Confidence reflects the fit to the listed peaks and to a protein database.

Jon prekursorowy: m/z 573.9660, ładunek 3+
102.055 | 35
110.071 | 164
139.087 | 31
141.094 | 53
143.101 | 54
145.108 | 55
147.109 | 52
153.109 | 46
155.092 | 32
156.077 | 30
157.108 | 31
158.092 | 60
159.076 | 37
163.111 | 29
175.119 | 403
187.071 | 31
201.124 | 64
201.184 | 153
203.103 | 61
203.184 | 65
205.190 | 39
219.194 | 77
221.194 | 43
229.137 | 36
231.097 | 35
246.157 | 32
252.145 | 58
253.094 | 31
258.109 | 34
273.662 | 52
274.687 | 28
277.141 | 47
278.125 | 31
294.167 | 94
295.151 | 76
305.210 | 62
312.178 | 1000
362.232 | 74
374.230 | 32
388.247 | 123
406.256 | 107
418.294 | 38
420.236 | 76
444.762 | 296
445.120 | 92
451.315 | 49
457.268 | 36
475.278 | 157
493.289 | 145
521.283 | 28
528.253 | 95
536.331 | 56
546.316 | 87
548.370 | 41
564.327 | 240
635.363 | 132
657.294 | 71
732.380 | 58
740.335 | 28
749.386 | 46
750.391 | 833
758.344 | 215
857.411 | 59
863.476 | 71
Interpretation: [+304.2054]-TSAADLVTETDHR (confident, 99%)
Formula: C64[13C]7H118N21[15N]O27
Share of listed intensity explained: 70%
Protein: Inositol monophosphatase 2 (Impa2, Q8CIN7)
Position in protein: 50-62
Peak annotations:
102.055,Imm-E
110.071,Imm-H
157.108,y(1)-H2O
158.092,y(1)-NH3
159.076,internal SA
175.119,y(1)
187.071,internal AD
201.124,internal VT
203.103,internal TE-CO
231.097,internal TE
253.094,internal DH
258.109,internal AAD
294.167,y(2)-H2O
295.151,y(2)-NH3
305.210,intact tag
312.178,y(2)
406.256,b(1)
475.278,b(2)-H2O
493.289,b(2)
528.253,y(4)
536.331,a(3)
546.316,b(3)-H2O
564.327,b(3)
635.363,b(4)
657.294,y(5)
732.380,b(5)-H2O
740.335,y(6)-H2O
750.391,b(5)
758.344,y(6)
857.411,y(7)
863.476,b(6)

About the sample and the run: The material is from Rattus rattus. Sample conditions: material: INS-1E insulinoma cells; strain: INS-1E. Digestion protease: trypsin. Acquisition details: instrument LTQ Orbitrap Velos, fragmentation HCD.